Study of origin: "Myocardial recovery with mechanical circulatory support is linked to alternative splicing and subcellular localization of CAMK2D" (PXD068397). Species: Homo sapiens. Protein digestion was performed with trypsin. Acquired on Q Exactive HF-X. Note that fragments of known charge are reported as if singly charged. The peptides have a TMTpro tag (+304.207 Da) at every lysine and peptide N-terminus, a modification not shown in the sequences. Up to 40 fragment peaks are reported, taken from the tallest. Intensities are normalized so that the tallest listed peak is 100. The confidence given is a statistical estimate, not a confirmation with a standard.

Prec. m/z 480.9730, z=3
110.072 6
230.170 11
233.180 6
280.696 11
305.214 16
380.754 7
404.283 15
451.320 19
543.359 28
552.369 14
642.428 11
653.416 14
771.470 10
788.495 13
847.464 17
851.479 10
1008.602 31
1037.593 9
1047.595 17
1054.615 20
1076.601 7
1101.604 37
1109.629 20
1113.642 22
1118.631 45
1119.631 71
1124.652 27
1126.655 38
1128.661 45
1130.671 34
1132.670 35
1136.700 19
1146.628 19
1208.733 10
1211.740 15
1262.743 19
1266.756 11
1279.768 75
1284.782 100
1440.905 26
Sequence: VRVETTK
Confidence: 90%
Chemical formula: C51[13C]14H115N13[15N]4O18; Precursor mass error: +1.0 ppm; Intensity explained: 18%; Bonds covered: 5 of 6; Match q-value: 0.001; From protein: Myosin-binding protein C, cardiac-type (MYBPC3, Q14896); Position in protein: 725-731; Protein's organism: Homo sapiens; Neutral mass: 1439.897 Da; Residues whose order the peaks leave open: V3-E4
Peak identities:
280.696  b_2++
305.214  intact tag
404.283  b_1
451.320  y_1
543.359  b_2-NH3
552.369  y_2
642.428  b_3-NH3
653.416  y_3
771.470  b_4-NH3
788.495  b_4
1440.905  prec